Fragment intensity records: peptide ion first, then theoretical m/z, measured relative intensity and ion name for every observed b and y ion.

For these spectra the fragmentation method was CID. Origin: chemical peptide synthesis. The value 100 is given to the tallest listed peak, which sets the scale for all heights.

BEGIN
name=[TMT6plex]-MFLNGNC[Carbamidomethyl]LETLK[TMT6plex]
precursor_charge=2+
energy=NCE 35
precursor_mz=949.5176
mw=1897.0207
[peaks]
(361.21, 60) b1, (376.28, 82) y1, (489.36, 39) y2, (508.28, 95) b2, (590.41, 95) y3, (621.36, 75) b3,
(639.34, 2) y9^2+, (719.45, 51) y4, (735.41, 74) b4, (769.42, 2) y11^2+, (792.43, 29) b5, (832.53, 36) y5,
(906.47, 41) b6, (992.56, 39) y6, (1066.50, 31) b7, (1106.61, 28) y7, (1163.63, 90) y8, (1179.59, 30) b8,
(1277.67, 100) y9, (1308.63, 77) b9, (1390.76, 52) y10, (1409.68, 34) b10, (1522.76, 29) b11, (1537.82, 49) y11
END

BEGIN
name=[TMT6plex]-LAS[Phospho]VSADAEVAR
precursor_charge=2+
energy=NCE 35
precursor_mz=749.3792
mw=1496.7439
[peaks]
(246.16, 2) y2, (343.25, 23) b1, (345.22, 17) y3, (414.29, 20) b2, (459.24, 1) y9^2+, (474.27, 7) y4,
(545.30, 100) y5, (578.26, 2) y11^2+, (581.29, 2) b3, (660.33, 13) y6, (680.36, 3) b4, (731.37, 42) y7,
(767.39, 2) b5, (818.40, 32) y8, (838.43, 4) b6, (917.47, 50) y9, (953.45, 53) b7, (1024.49, 7) b8,
(1084.47, 9) y10, (1153.53, 12) b9, (1155.50, 7) y11, (1252.60, 3) b10, (1323.64, 3) b11
END

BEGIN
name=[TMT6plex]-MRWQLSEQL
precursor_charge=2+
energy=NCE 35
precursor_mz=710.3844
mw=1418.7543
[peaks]
(260.16, 1) y2, (361.21, 2) b1, (416.23, 5) b4^2+, (472.77, 2) b5^2+, (476.24, 2) y4, (516.29, 9) b6^2+,
(517.31, 4) b2, (530.28, 4) y8^2+, (580.81, 49) b7^2+, (589.32, 11) y5, (644.84, 100) b8^2+, (703.39, 2) b3,
(831.45, 6) b4, (903.46, 2) y7, (944.53, 7) b5, (1031.57, 5) b6, (1059.56, 3) y8, (1160.61, 9) b7,
(1288.67, 1) b8
END

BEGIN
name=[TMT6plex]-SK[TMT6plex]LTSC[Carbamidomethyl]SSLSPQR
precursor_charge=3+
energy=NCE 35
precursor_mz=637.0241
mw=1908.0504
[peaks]
(244.13, 2) y4^2+, (303.18, 1) y2, (317.20, 3) b1, (337.73, 10) b2^2+, (394.28, 20) b3^2+, (400.23, 14) y3,
(444.80, 27) b4^2+, (487.26, 17) y4, (488.32, 16) b5^2+, (568.33, 19) b6^2+, (600.35, 15) y5, (611.85, 27) b7^2+,
(655.36, 50) b8^2+, (674.46, 3) b2, (687.38, 15) y6, (711.90, 49) b9^2+, (755.42, 100) b10^2+, (774.41, 19) y7,
(787.54, 3) b3, (796.93, 11) y12^2+, (803.95, 3) b11^2+, (867.98, 45) b12^2+, (888.59, 3) b4, (934.44, 12) y8,
(975.62, 1) b5, (1021.47, 19) y9, (1122.52, 9) y10, (1135.65, 1) b6, (1235.60, 4) y11, (1309.72, 1) b8,
(1509.83, 2) b10
END

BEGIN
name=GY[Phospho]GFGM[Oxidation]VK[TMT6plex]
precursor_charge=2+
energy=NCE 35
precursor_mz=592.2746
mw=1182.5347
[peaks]
(301.06, 24) b2, (340.20, 3) y4^2+, (358.08, 22) b3, (376.28, 100) y1, (413.74, 3) y5^2+, (442.25, 20) y6^2+,
(475.34, 58) y2, (505.15, 32) b4, (562.17, 23) b5, (563.76, 23) y7^2+, (622.38, 17) y3, (679.40, 80) y4,
(709.21, 20) b6, (808.27, 39) b7, (826.47, 22) y5, (883.49, 25) y6
END

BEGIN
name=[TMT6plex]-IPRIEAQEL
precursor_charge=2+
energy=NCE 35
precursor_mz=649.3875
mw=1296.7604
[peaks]
(261.14, 2) y2, (343.25, 33) b1, (355.25, 2) b4^2+, (389.20, 2) y3, (419.77, 22) b5^2+, (429.74, 2) y7^2+,
(440.31, 2) b2, (455.29, 8) b6^2+, (460.24, 1) y4, (478.26, 5) y8^2+, (519.32, 37) b7^2+, (583.84, 100) b8^2+,
(589.28, 1) y5, (596.41, 5) b3, (709.49, 3) b4, (838.53, 5) b5, (909.57, 6) b6, (955.52, 89) y8,
(1037.63, 10) b7, (1166.67, 2) b8
END

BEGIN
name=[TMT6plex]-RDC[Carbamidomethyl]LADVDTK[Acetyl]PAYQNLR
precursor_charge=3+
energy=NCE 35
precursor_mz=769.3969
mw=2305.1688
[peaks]
(251.15, 3) b2^2+, (288.20, 1) y2, (331.17, 2) b3^2+, (386.27, 2) b1, (387.71, 2) b4^2+, (402.25, 3) y3,
(423.23, 5) b5^2+, (431.23, 16) y7^2+, (480.74, 93) b6^2+, (501.30, 7) b2, (516.29, 4) y8^2+, (530.30, 12) y4,
(566.81, 2) y9^2+, (587.79, 81) b8^2+, (638.31, 5) b9^2+, (661.33, 2) b3, (673.86, 3) y11^2+, (693.37, 10) y5,
(723.37, 79) b10^2+, (731.37, 3) y12^2+, (764.40, 1) y6, (774.41, 2) b4, (807.41, 7) b12^2+, (823.43, 2) y14^2+,
(845.45, 4) b5, (861.46, 100) y7, (888.94, 2) b13^2+, (903.45, 5) y15^2+, (952.97, 7) b14^2+, (960.48, 7) b6,
(1009.99, 5) b15^2+, (1031.56, 9) y8, (1059.55, 5) b7, (1066.54, 9) b16^2+, (1132.61, 25) y9, (1174.57, 5) b8,
(1247.64, 4) y10, (1275.62, 3) b9, (1346.71, 14) y11, (1445.73, 5) b10
END

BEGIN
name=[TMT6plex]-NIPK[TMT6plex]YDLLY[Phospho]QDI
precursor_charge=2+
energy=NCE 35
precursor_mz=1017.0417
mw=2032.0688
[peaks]
(344.21, 10) b1, (457.30, 10) b2, (554.35, 1) b3, (595.35, 10) b6^2+, (618.22, 3) y4, (651.89, 4) b7^2+,
(708.44, 16) b8^2+, (731.30, 5) y5, (740.37, 2) y9^2+, (788.90, 4) y10^2+, (829.95, 13) b9^2+, (844.39, 17) y6,
(845.44, 8) y11^2+, (893.98, 27) b10^2+, (911.61, 33) b4, (951.49, 100) b11^2+, (959.41, 9) y7, (1074.67, 6) b5,
(1189.70, 14) b6, (1302.78, 3) b7, (1415.87, 2) b8, (1479.73, 2) y9, (1576.79, 10) y10, (1689.87, 2) y11
END

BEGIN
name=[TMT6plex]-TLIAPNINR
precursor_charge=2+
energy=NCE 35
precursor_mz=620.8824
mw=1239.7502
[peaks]
(175.12, 3) y1, (289.16, 3) y2, (331.22, 41) b1, (402.25, 4) y3, (444.30, 68) b2, (516.29, 3) y4,
(557.39, 100) b3, (613.34, 56) y5, (628.42, 82) b4, (684.38, 80) y6, (725.48, 2) b5, (797.46, 74) y7,
(839.52, 36) b6, (910.55, 64) y8, (952.60, 21) b7, (1066.65, 30) b8
END